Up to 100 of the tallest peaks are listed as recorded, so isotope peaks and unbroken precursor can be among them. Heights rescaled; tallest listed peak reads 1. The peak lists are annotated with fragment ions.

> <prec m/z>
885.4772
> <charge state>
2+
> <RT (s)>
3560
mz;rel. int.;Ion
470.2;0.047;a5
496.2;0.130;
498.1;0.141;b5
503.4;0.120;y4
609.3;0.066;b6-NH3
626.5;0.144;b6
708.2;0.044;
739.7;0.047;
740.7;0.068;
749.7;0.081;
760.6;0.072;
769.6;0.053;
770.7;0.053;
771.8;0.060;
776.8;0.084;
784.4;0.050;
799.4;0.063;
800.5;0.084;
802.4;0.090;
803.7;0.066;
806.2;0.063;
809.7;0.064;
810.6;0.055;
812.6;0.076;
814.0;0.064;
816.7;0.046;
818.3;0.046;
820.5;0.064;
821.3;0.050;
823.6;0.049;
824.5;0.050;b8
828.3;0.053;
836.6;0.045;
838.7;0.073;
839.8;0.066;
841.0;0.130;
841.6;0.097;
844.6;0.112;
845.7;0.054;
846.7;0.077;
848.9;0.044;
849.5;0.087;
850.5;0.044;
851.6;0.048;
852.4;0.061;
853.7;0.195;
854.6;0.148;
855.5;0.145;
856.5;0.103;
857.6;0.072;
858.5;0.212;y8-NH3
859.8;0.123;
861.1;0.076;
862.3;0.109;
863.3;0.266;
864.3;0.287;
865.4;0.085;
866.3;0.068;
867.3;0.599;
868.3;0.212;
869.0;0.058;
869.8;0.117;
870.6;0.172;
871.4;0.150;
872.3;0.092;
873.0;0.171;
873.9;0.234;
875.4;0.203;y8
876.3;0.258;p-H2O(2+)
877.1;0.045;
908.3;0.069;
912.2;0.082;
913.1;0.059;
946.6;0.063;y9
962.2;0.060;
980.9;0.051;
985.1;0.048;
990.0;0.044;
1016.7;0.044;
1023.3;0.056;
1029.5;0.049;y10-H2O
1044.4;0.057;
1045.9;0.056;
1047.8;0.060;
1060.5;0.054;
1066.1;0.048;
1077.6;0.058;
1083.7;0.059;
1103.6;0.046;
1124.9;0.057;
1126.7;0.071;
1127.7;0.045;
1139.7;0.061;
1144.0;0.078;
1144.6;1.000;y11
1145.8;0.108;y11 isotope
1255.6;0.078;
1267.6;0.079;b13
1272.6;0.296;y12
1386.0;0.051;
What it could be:
  N(+0.98)GVLLQPTADSGITINR - 0.95
PTMs: deamidation on N1; Formula: C75H128N22O27; Calculated monoisotopic mass: 1768.9319 Da; Cleavages seen: 5 of 16; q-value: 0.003; Precursor neutral mass: 1768.940 Da; Order taken from the database: N1-L5, P7-T8, D10-I13, T14-R17

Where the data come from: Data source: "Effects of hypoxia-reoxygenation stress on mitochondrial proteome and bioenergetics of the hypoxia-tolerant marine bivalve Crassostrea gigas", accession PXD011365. Organism: Magallana gigas. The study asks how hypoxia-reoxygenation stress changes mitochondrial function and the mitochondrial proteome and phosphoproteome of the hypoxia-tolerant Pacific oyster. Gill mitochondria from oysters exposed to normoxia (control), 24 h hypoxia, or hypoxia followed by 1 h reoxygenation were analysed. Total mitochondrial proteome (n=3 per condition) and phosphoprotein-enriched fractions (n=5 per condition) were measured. Sample details: material: gill mitochondria. Digestion was done with trypsin. Which fragmentation method? CID. Fragment masses are of low resolution, good to about 0.5 m/z.